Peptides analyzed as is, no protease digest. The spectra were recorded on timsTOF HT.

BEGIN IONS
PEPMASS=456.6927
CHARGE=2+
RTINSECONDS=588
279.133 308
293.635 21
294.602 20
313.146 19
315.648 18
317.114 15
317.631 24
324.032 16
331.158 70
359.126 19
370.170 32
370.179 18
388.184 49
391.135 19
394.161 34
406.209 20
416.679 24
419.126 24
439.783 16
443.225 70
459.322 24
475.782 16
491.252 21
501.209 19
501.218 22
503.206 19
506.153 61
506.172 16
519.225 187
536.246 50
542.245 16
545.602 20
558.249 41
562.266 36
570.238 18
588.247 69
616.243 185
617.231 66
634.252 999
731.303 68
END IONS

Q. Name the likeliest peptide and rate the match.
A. KSDGMDPY, probability 0.98

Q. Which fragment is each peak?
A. b6 = 634.252, y2 = 279.133, b5 = 519.225, b6-H2O = 616.243, b3 = 331.158, b7 = 731.303, b6-NH3 = 617.231, b4 = 388.184, y3 = 394.161, b4-H2O = 370.170, b6^2 = 317.631, int DGMD = 419.126, b3-H2O = 313.146, b5-H2O = 501.209